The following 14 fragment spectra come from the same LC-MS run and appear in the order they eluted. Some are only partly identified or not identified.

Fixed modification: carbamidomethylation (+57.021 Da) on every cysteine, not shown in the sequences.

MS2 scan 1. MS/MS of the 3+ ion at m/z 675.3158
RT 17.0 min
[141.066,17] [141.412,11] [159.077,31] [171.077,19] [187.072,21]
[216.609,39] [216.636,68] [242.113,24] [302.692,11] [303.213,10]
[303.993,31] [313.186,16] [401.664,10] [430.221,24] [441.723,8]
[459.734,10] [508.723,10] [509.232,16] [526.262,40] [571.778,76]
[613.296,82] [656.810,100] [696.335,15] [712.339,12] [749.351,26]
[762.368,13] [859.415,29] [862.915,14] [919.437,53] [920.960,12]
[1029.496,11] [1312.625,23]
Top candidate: GEP[+15.9949]GAVGQP[+15.9949]GP[+15.9949]P[+15.9949]GPSGEEGKR
Chance of being right: 0.40
Identified fragments:
ion	m/z
a2	159.077
int. P[+15.9949]G	171.077
b2	187.072
int. QP[+15.9949]	242.113
y2	303.213
y8++	430.221
b6-H2O	509.232
int. P[+15.9949]GAVGQ	526.262
y11++	571.778
y19+++	613.296
y13++	656.810
b8	712.339
y15++	749.351
y7	762.368
y8	859.415
y18++	862.915
y19++	919.437
y10	1029.496
y13	1312.625

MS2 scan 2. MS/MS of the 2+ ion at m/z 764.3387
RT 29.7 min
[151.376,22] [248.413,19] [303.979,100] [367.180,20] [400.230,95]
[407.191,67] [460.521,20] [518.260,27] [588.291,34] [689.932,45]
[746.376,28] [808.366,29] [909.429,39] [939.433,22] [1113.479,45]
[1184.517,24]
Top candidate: GASQAGM[+15.9949]TGYGMPRQ
Chance of being right: 0.90
Molecular formula: C61H98N20O22S2
Identified fragments:
ion	m/z
y3	400.230
y5	588.291
y8	909.429
y10	1113.479
y11	1184.517

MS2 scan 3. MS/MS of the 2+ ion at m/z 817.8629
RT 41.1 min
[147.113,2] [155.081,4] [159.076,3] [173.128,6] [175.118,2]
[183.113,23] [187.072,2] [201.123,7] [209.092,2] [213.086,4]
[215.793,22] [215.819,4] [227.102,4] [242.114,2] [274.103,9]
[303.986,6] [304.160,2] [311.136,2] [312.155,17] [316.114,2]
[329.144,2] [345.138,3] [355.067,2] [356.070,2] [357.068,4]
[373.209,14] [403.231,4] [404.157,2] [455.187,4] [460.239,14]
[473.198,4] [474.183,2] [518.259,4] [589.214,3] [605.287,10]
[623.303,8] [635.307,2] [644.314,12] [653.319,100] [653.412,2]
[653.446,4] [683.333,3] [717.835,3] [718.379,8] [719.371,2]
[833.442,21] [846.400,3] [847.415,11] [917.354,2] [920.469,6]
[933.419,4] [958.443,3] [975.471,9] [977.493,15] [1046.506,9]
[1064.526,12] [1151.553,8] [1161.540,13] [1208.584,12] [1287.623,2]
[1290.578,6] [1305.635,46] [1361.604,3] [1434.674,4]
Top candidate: SAN[+0.9840]AEDAQELSDVER
Chance of being right: 0.99
Molecular formula: C64H103N19O31
Identified fragments:
ion	m/z
b2	159.076
y1	175.118
b3	274.103
y2	304.160
int. AQE-H2O	311.136
int. N[+0.9840]AE	316.114
int. AQE	329.144
b4	345.138
y3	403.231
b5	474.183
y4	518.259
b6	589.214
y5	605.287
y6	718.379
y7	847.415
b9	917.354
y8-NH3	958.443
y8	975.471
y9	1046.506
y10	1161.540
y11	1290.578
y12	1361.604

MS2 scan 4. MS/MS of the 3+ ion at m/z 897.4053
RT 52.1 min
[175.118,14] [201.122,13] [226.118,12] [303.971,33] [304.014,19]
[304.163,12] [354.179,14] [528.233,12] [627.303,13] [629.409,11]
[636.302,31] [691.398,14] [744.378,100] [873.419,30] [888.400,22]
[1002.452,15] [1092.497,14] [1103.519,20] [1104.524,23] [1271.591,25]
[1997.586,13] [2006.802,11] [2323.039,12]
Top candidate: SLESAPQQSSAEDSPATEEPSQAWR isolated at M+2
Chance of being right: 0.80
Lower-ranked matches: SLESAPQ[+0.9840]QSSAEDSPATEEPSQAWR isolated at M+1 (0.05); SLESAPQQ[+0.9840]SSAEDSPATEEPSQAWR isolated at M+1 (0.05)
The extra dalton could be deamidation or an isotope peak.
Identified fragments (first sequence):
ion	m/z
y1	175.118
b2	201.122
int. PQ	226.118
int. PQQ	354.179
y11-H2O++	627.303
y11++	636.302
y6	744.378
y7	873.419
y8	1002.452
y9	1103.519
y9 isotope	1104.524
y11	1271.591

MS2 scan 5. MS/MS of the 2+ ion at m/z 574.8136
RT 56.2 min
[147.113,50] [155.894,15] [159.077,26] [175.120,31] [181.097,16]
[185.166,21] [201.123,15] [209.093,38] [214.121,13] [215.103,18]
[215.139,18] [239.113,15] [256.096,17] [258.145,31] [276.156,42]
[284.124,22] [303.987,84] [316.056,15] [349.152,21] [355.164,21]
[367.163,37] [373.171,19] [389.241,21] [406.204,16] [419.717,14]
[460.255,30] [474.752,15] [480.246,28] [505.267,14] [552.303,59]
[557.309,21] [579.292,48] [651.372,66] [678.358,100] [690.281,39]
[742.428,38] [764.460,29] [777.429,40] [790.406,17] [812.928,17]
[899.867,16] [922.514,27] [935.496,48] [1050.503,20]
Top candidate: EPGTLVYIEK
Chance of being right: 0.99
Molecular formula: C53H85N11O17
Identified fragments:
ion	m/z
y1	147.113
b2-H2O	209.093
y2-H2O	258.145
y2	276.156
b3	284.124
b4-H2O	367.163
y3	389.241
b5-H2O	480.246
int. VYIE	505.267
y4	552.303
y5	651.372
y6	764.460
y8	922.514

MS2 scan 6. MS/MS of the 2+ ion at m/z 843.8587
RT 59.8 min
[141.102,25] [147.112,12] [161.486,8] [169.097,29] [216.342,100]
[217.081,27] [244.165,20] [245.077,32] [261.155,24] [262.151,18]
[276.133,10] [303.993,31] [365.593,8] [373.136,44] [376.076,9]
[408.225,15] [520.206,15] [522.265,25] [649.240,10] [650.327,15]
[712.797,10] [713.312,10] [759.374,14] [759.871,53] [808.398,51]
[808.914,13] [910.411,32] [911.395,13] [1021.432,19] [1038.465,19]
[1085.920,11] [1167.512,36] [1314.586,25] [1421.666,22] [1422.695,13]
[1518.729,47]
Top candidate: DEQFEQCVQ[+0.9840]NFNK
Chance of being right: 0.50
Lower-ranked matches: DEQFEQCVQN[+0.9840]FNK (0.10); DEQFEQ[+0.9840]CVQNFNK (0.05)
The fragments leave the site open.
Identified fragments (first sequence):
ion	m/z
y1	147.112
a2	217.081
b2	245.077
y2	261.155
b3	373.136
y3	408.225
b4	520.206
y4	522.265
b5	649.240
y11-NH3++	713.312
y7	910.411
y8-NH3	1021.432
y8	1038.465
y9	1167.512
y10	1314.586

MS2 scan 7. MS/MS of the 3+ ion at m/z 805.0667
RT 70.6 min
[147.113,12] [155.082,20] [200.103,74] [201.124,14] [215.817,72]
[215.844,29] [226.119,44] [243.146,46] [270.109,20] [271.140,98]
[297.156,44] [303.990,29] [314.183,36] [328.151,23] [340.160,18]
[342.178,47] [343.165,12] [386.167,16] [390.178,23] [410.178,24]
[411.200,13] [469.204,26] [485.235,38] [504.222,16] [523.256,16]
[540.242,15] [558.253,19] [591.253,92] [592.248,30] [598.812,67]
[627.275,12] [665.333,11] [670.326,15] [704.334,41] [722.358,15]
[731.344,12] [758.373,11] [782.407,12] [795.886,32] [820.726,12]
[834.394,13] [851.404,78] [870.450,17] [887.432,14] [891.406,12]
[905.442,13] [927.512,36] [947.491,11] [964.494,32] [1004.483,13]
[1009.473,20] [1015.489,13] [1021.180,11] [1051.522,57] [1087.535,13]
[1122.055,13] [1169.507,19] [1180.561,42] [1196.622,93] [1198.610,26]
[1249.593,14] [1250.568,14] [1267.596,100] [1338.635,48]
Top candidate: AGQEVPTVSCSVPGDPEQLEIAK isolated at M+2
Chance of being right: 0.90
Molecular formula: C102H167N27O38S
Identified fragments:
ion	m/z
y1	147.113
y2-NH3	201.124
b4	386.167
b5	485.235
y11++	598.812
b7-H2O	665.333
b8	782.407
y8	927.512
y11	1196.622

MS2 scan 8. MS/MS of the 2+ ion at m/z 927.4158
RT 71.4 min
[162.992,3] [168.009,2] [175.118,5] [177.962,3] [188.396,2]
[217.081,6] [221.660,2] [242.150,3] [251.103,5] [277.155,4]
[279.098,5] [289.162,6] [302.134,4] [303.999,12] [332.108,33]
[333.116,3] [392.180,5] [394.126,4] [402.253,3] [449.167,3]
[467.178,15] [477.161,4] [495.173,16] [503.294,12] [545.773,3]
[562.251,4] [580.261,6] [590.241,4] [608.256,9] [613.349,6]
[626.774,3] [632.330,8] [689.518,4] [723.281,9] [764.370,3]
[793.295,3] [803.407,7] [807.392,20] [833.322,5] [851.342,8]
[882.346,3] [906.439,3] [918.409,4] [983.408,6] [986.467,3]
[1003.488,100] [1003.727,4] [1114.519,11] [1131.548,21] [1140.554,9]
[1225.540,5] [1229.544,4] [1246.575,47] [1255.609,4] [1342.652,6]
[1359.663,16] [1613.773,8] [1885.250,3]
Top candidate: no confident match

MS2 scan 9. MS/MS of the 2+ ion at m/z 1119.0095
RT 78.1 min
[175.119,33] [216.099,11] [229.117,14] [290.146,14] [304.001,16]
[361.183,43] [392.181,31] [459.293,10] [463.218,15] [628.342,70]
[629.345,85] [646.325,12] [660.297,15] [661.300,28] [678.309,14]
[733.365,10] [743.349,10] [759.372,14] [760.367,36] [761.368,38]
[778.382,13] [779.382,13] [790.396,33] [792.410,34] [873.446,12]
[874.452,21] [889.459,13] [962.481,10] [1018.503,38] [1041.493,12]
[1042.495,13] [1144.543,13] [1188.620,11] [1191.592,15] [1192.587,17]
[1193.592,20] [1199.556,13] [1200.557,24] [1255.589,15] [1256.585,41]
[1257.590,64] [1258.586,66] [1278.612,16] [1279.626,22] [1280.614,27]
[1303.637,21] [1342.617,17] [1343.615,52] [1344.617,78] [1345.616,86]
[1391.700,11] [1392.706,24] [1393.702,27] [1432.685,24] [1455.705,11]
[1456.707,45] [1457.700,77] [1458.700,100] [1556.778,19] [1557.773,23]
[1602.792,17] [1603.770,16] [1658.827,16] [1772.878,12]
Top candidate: SSDSEQGLEDAVEVSDEALQK isolated at M+1
Chance of being right: 0.90
Molecular formula: C90H146N24O42
Identified fragments:
ion	m/z
y4	459.293
y7	790.396
y8	889.459
y9	1018.503
y11	1188.620
y12	1303.637
y13	1432.685
y15	1602.792

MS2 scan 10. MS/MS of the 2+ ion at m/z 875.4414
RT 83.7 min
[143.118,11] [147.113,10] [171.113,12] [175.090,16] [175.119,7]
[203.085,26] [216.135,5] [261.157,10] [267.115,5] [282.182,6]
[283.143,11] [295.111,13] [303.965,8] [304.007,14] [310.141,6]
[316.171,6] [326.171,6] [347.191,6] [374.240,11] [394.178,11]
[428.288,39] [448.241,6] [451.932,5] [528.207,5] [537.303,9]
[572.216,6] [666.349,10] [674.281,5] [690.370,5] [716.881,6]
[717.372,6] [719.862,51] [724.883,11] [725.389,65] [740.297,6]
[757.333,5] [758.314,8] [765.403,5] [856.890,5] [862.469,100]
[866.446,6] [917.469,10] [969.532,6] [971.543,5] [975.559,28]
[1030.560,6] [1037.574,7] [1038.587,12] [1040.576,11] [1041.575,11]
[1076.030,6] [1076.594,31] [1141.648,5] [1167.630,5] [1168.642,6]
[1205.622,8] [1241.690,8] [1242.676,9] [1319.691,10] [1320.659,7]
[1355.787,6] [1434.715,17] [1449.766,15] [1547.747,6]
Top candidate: AMIDNETLPVEYLGGK
Chance of being right: 0.99
Molecular formula: C77H124N18O26S
Identified fragments:
ion	m/z
int. LG-CO	143.118
y1	147.113
int. LG	171.113
a2	175.090
b2	203.085
y3	261.157
b3	316.171
int. PVE	326.171
y4	374.240
b5-NH3	528.207
y5	537.303
y6	666.349
b6	674.281
b7-H2O	757.333
b7-NH3	758.314
y7	765.403
y8	862.469
p-H2O++	866.446
y9	975.559
y10	1076.594
y11	1205.622
y12	1319.691
y13	1434.715

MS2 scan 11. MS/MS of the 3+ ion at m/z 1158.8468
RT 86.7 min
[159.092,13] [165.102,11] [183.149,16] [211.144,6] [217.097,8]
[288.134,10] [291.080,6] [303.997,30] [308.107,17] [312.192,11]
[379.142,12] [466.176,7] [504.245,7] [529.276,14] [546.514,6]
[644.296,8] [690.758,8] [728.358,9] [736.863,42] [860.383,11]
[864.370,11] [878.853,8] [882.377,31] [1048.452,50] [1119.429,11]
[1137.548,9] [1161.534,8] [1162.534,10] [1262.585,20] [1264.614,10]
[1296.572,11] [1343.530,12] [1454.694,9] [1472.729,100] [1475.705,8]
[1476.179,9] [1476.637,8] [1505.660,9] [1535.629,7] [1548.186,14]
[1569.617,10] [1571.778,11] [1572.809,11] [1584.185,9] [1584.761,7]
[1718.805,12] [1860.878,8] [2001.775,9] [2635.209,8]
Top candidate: FCASGPYVGEDCPQWM[+15.9949]VPITISTSEDSSHAK isolated at M+2
Chance of being right: 0.50
Lower-ranked matches: FCASGPYVGEDCPQ[+0.9840]WM[+15.9949]VPITISTSEDSSHAK isolated at M+1 (0.35); FCASGPYVGEDCP[+15.9949]QWMVPITISTSEDSSHAK isolated at M+2 (0.05)
Identified fragments (first sequence):
ion	m/z
imm. W	159.092
int. PI-CO	183.149
int. PI	211.144
b2	308.107
int. PIT	312.192
b3	379.142
b4	466.176
y5	529.276
y6	644.296
y14-NH3++	728.358
y14++	736.863
y8	860.383
b8-H2O	864.370
b8	882.377
y10	1048.452
y11	1161.534
y11 isotope	1162.534
y12	1262.585
b12	1343.530
y14-H2O	1454.694
y14	1472.729
y15	1571.778
y16	1718.805

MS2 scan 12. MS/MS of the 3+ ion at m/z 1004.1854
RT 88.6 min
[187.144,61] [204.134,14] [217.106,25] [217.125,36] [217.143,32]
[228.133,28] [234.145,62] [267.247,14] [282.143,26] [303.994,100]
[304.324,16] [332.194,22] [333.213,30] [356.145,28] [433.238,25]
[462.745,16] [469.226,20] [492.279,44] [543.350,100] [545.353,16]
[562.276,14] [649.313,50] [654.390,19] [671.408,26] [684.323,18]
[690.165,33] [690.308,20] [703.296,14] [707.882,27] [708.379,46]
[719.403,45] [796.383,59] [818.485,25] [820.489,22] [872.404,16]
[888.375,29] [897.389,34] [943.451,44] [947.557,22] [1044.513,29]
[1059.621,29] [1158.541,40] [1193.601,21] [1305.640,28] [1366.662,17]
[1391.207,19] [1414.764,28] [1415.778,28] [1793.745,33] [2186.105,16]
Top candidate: VQPPSPLPSSIDSNSSPEEIQFQPIVSK isolated at M+3
Chance of being right: 0.90
Molecular formula: C133H211N33O46
Identified fragments:
ion	m/z
b2	228.133
y2	234.145
int. PPS	282.143
y3	333.213
int. PEE	356.145
int. PEEI	469.226
int. PPSPL	492.279
y5	543.350
y6	671.408
y12++	707.882
y12++ isotope	708.379
b7	719.403
y19-NH3++	1044.513
y9	1059.621
y12	1414.764
y12 isotope	1415.778

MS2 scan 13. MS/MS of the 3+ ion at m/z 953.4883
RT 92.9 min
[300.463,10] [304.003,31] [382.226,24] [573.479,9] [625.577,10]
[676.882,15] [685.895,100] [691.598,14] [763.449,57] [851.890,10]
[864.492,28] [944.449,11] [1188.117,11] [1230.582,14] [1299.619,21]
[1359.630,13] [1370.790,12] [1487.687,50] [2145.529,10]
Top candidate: TITEYAHDIWGAEPPALQTPPPSLPR isolated at M+1
Chance of being right: 0.60
Identified fragments:
ion	m/z
y7++	382.226
y13-H2O++	676.882
y13++	685.895
y7	763.449
y8	864.492
b10	1230.582
y13	1370.790
b13	1487.687

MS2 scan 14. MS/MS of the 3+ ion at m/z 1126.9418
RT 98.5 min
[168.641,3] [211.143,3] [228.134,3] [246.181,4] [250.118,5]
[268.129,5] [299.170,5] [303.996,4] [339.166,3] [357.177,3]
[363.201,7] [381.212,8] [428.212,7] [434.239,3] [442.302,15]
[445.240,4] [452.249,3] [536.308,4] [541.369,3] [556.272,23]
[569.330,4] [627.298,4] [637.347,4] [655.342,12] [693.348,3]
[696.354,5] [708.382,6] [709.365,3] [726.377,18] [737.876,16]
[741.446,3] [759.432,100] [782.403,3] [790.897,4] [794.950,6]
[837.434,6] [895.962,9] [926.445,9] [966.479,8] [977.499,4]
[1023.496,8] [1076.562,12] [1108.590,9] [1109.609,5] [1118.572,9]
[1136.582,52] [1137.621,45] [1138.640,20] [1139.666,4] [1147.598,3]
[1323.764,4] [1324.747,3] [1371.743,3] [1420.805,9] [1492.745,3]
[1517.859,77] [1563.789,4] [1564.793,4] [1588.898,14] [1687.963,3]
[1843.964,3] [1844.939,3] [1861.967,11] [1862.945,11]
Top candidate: PLPLDTAEEGLPSTAAQVAPPSVPGLEAEVPVVK
Chance of being right: 0.99
Molecular formula: C152H248N36O50
Identified fragments:
ion	m/z
b2	211.143
int. QV	228.134
y2	246.181
int. AQV	299.170
int. PSTA	357.177
int. PPSV	381.212
int. PSTAA	428.212
y4	442.302
b5	536.308
y5	541.369
int. PSTAAQ	556.272
y11++	569.330
int. PLDTAE	627.298
b6	637.347
y7	741.446
y15++	759.432
y16++	794.950
b8	837.434
b9	966.479
b10	1023.496
a11	1108.590
b11-H2O	1118.572
b11	1136.582
y13	1323.764
y28++	1371.743
y14	1420.805
b15	1492.745
y15	1517.859
b16	1563.789
b16 isotope	1564.793
y16	1588.898
y17	1687.963
b19-H2O	1843.964
b19-NH3	1844.939
b19	1861.967

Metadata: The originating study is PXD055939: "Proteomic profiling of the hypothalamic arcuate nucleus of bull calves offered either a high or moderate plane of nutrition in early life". Species sampled: Bos taurus. Sample conditions: material: hypothalamic arcuate nucleus. Proteolysis was carried out with trypsin. Tandem mass spectra were obtained on Q Exactive HF by means of HCD fragmentation.